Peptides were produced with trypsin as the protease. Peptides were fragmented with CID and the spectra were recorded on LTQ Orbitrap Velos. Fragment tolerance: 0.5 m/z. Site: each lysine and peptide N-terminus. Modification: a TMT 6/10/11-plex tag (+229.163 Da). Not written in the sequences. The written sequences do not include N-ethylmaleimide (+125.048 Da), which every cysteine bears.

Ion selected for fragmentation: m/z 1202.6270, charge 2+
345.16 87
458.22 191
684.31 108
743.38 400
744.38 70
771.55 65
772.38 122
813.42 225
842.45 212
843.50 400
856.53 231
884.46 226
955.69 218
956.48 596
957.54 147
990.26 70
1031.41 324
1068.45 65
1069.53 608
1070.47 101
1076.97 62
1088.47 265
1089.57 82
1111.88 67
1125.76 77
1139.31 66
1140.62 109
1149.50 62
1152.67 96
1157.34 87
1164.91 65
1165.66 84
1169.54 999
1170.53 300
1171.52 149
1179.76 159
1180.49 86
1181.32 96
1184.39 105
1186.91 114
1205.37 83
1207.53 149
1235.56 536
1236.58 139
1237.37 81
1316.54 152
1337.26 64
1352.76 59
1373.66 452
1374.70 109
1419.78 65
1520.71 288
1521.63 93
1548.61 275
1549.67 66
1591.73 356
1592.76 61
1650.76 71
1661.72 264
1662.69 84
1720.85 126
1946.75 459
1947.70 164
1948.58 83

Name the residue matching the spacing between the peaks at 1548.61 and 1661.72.
The distance between the peaks is 113.11, which fits the residue mass of leucine or isoleucine (L/I), 113.08.

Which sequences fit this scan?
DLPEEAFGFPSELPLETQR
ID confidence: firm, 99%

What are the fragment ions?
743.38 -> y6+; 1169.54 -> y10+; 1316.54 -> y11+ +F; 1373.66 -> y12+ +G; 1520.71 -> y13+ +F; 1591.73 -> y14+ +A; 1720.85 -> y15+ +E; 1946.75 -> y17+ +PE; 345.16 -> b1+ +D; 458.22 -> b2+ +L; 684.31 -> b4+ +PE; 813.42 -> b5+ +E; 884.46 -> b6+ +A; 1031.41 -> b7+ +F; 1088.47 -> b8+ +G; 1235.56 -> b9+ +F; 1419.78 -> b11+ +PS; 1548.61 -> b12+ +E; 1661.72 -> b13+ +L; 1207.53 -> a9+; 856.53 -> y7+ or a6+; 744.38 -> y6+ M+1; 1089.57 -> b8+ M+1; 1170.53 -> y10+ M+1; 1236.58 -> b9+ M+1; 1374.70 -> y12+ M+1; 1521.63 -> y13+ M+1; 1549.67 -> b12+ M+1; 1592.76 -> y14+ M+1; 1662.69 -> b13+ M+1; 1947.70 -> y17+ M+1

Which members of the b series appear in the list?
b1, b2, b4, b5, b6, b7, b8, b9, b11, b12 and b13.

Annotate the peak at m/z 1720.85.
Peak at m/z 1720.85, assigned y15+: the last 15 residues (EAFGFPSELPLETQR), charge 1+.

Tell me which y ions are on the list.
y6, y10, y11, y12, y13, y14, y15 and y17.

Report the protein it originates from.
Sulfate transporter (Slc26a2, Q62273), residues 15 to 33.